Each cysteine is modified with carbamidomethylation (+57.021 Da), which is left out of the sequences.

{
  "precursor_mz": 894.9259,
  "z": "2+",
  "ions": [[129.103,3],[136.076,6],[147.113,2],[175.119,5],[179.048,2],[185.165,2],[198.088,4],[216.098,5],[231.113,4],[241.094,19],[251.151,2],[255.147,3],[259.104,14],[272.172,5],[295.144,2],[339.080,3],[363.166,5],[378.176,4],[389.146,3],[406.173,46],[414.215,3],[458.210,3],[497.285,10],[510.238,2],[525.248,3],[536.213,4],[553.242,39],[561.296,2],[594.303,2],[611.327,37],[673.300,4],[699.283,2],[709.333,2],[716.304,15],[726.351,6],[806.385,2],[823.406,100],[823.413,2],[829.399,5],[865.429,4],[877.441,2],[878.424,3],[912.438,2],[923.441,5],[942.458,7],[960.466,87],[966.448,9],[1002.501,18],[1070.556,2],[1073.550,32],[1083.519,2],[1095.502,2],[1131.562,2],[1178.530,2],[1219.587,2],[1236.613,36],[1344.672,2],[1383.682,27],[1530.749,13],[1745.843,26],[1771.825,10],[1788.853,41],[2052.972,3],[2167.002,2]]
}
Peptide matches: {"[Carbamyl]-SQFFYIHPDNPQPR": 0.90}
PTMs: carbamylation on the N-terminus; Molecular formula: C82H113N23O23; Bonds covered: 11 of 13; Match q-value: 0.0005; Precursor neutral mass: 1787.837 Da
Fragment ions:
y1: 175.119
y2: 272.172
y4: 497.285
y5: 611.327
y6: 726.351
y7: 823.406
y8: 960.466
y9: 1073.550
y10: 1236.613
y11: 1383.682
y12: 1530.749
b2: 259.104
b3: 406.173
b4: 553.242
b5: 716.304
b7: 966.448
b9: 1178.530
y2-NH3: 255.147
y5-NH3: 594.303
y6-NH3: 709.333
y7-NH3: 806.385
y8-H2O: 942.458
y10-NH3: 1219.587
b2-H2O: 241.094
b3-NH3: 389.146
b4-NH3: 536.213
b5-NH3: 699.283
a3: 378.176
a4: 525.248
prec: 1788.853
internal IH: 251.151
internal FF: 295.144
internal YIH: 414.215
internal FFY: 458.210
imm. Y: 136.076

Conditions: Organism: Enterobacter cloacae. Recorded for this sample: strain: ATCC 23355; material: cell lysate; extract: streptavidin enrichment of click-labelled proteins. Proteolysis: trypsin. Spectra from Q Exactive Plus. These are deconvoluted peaks, so an ion of higher charge, the precursor included, can appear at its 1+ m/z.